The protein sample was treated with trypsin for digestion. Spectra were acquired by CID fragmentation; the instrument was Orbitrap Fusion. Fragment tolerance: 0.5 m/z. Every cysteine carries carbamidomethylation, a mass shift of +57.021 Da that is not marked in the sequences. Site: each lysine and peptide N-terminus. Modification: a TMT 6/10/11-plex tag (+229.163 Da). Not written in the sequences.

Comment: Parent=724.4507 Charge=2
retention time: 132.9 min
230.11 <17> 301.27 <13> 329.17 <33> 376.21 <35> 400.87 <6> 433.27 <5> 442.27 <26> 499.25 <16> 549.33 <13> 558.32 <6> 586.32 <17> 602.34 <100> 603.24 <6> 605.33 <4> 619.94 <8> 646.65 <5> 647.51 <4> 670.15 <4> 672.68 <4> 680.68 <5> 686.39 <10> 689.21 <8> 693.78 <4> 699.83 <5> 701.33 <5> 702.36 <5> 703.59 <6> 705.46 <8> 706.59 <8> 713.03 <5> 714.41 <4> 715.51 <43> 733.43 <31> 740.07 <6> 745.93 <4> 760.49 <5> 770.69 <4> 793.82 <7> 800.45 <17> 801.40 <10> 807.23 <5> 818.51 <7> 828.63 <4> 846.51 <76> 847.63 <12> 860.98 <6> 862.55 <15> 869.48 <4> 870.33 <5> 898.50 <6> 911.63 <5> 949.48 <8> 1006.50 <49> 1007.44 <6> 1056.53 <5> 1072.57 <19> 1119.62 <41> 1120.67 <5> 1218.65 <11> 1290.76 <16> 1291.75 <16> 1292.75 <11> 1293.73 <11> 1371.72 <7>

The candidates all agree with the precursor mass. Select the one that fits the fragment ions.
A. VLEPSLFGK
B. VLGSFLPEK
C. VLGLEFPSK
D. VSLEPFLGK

It's B: VLGSFLPEK.

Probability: 99%
Fragment matches: a1 = 301.27, b1 = 329.17, y1 = 376.21, b2 = 442.27, b3 = 499.25, a4 = 558.32, b4 = 586.32, y3 = 602.34, y3+i = 603.24, a5 = 705.46, b5 = 733.43, a6 = 818.51, b6 = 846.51, b6+i = 847.63, y5 = 862.55, y6 = 949.48, y7 = 1006.50, y7+i = 1007.44, b8 = 1072.57, y8 = 1119.62, y8+i = 1120.67